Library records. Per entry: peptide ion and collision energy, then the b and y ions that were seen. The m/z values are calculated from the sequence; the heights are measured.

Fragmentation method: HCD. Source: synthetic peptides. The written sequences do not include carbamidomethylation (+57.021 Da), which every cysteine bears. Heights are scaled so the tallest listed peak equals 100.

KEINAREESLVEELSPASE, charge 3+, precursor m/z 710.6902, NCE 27
1269.680;4 b11
1170.611;2 b10
992.005;4 b18 2+
948.489;22 b17 2+
912.971;4 b16 2+
864.444;90 b15 2+
841.453;3 b7
820.928;41 b14 2+
787.881;2 y14 2+
764.386;57 b13 2+
699.865;23 b12 2+
635.344;18 b11 2+
585.809;10 b10 2+
529.267;1 b9 2+
490.214;18 y5
403.182;100 y4
306.130;4 y3
235.092;67 y2
148.060;30 y1

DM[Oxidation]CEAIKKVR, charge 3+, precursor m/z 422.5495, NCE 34
843.541;2 y7
714.498;14 y6
643.461;9 y5
623.180;1 b5
575.807;6 y9 2+
552.143;2 b4
530.377;38 y4
502.289;100 y8 2+
423.100;2 b3
422.274;26 y7 2+
402.282;54 y3
357.753;21 y6 2+
322.234;6 y5 2+
274.187;22 y2
265.692;13 y4 2+
263.070;10 b2
201.645;5 y3 2+
175.119;21 y1

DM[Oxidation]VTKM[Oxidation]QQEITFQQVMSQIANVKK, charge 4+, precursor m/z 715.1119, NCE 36
1245.698;6 y11
1117.640;14 y10
1018.571;38 y9
932.503;6 y16 2+
887.531;33 y8
867.982;6 y15 2+
811.440;14 y14 2+
800.499;8 y7
760.916;7 y13 2+
738.316;2 b6
707.377;4 y18 3+
687.382;11 y12 2+
672.440;20 y6
669.307;9 b11 2+
623.353;7 y11 2+
618.784;5 b10 2+
591.281;2 b5
562.242;18 b9 2+
559.356;28 y5
509.789;7 y9 2+
497.720;9 b8 2+
488.319;14 y4
463.186;12 b4
444.269;6 y8 2+
433.691;7 b7 2+
400.753;2 y7 2+
374.276;7 y3
362.138;19 b3
275.208;26 y2
263.070;100 b2
147.113;56 y1

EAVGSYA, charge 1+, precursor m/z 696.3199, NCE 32
496.240;14 y5
444.209;10 b5
397.172;17 y4
357.177;14 b4
300.155;22 b3
253.118;73 y2
201.087;100 b2

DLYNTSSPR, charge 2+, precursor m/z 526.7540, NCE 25
824.390;86 y7
694.304;1 b6
661.326;100 y6
607.272;9 b5
547.283;51 y5
506.225;6 b4
469.241;3 y8 2+
446.236;40 y4
412.698;34 y7 2+
392.182;19 b3
359.204;18 y3
272.172;13 y2
229.118;68 b2
175.119;2 y1

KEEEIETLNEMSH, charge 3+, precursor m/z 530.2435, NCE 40
859.404;3 b7
831.367;2 y7
758.357;8 b6
730.319;3 y6
629.314;12 b5
617.235;12 y5
516.230;13 b4
503.192;5 y4
387.187;4 b3
374.149;11 y3
258.145;6 b2
243.109;30 y2
156.077;100 y1

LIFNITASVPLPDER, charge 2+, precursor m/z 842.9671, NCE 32
1458.759;12 y13
1311.690;15 y12
1197.647;16 y11
1084.563;100 y10
983.516;37 y9
912.479;42 y8
825.446;18 y7
726.378;100 y6
702.419;2 b6
629.325;2 y5
601.371;9 b5
516.241;20 y4
488.287;20 b4
374.244;7 b3
304.162;45 y2
227.175;26 b2
175.119;8 y1

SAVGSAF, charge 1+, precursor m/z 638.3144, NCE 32
480.245;38 y5
402.198;42 b5
381.177;30 y4
324.155;21 y3
315.166;81 b4
258.145;42 b3
237.123;79 y2
166.086;66 y1
159.076;100 b2

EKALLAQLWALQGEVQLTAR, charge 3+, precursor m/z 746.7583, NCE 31
1371.738;3 y12
1237.730;4 b11
1185.659;13 y11
1124.646;14 b10
1114.621;20 y10
1053.609;5 b9
1001.537;45 y9
873.479;100 y8
867.530;17 b8
816.457;13 y7
754.446;10 b7
687.415;26 y6
686.373;1 y12 2+
683.398;6 b12 2+
626.387;5 b6
588.346;29 y5
562.827;7 b10 2+
557.814;2 y10 2+
555.350;5 b5
527.308;3 b9 2+
501.272;4 y9 2+
460.288;17 y4
442.266;5 b4
434.269;2 b8 2+
347.204;13 y3
329.182;4 b3
246.156;7 y2
175.119;7 y1

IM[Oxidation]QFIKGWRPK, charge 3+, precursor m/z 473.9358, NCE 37
1031.615;17 y8
884.547;23 y7
771.462;49 y6
653.858;9 y10 2+
643.367;100 y5
586.346;13 y4
580.340;4 y9 2+
536.254;5 b4
516.311;8 y8 2+
442.777;3 y7 2+
400.267;9 y3
389.185;9 b3
386.235;11 y6 2+
322.187;4 y5 2+
261.127;9 b2
244.166;12 y2
147.113;3 y1